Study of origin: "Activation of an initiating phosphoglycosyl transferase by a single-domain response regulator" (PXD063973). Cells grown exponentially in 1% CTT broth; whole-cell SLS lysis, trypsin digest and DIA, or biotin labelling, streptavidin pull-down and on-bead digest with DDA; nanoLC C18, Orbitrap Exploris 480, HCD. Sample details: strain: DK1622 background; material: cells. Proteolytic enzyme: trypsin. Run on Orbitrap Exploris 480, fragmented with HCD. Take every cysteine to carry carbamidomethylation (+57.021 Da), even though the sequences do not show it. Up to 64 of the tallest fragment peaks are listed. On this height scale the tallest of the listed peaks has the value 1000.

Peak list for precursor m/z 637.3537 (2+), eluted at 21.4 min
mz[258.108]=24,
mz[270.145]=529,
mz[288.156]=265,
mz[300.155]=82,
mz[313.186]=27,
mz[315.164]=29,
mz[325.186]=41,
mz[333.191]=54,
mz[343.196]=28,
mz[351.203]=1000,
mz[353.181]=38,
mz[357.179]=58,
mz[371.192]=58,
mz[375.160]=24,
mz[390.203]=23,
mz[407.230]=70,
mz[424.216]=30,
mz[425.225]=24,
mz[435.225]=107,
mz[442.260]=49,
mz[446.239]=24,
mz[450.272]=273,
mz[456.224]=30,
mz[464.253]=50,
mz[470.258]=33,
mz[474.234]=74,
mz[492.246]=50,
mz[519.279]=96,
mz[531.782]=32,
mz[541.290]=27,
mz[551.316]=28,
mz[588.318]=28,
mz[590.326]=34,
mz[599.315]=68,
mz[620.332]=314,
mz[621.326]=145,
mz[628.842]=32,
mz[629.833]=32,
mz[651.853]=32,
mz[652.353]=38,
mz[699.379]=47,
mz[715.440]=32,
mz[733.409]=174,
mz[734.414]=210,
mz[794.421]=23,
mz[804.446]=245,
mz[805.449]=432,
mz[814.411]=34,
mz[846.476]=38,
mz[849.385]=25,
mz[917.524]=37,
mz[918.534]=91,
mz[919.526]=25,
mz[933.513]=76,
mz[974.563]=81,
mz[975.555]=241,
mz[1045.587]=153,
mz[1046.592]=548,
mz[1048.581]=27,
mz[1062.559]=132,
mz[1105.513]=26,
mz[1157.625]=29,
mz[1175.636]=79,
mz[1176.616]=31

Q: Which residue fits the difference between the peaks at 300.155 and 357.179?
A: Spacing 57.024 -> glycine (G), residue mass 57.021.

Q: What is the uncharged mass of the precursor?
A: 1272.693 Da, obtained as 2 × (m/z − 1.00728).

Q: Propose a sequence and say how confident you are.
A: VEAGLALTGSEVK (confidence 99%)

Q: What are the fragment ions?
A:
- internal EAG, 258.108
- b3, 300.155
- internal AGLA, 313.186
- internal ALTG, 343.196
- b4, 357.179
- internal EAGL, 371.192
- y9-H2O^2+, 450.272
- b5, 470.258
- y5, 519.279
- b6, 541.290
- y6, 620.332
- prec-NH3^2+, 628.842
- y7, 733.409
- y8, 804.446
- y9, 917.524
- y10, 974.563
- y11, 1045.587
- y12-NH3, 1157.625

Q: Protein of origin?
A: SsrA-binding protein (smpB, Q1DAN7), residues 35 to 47.

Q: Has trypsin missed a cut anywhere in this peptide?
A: No.

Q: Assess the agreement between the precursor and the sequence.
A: The computed m/z is 637.3535; the error is therefore +0.2 ppm.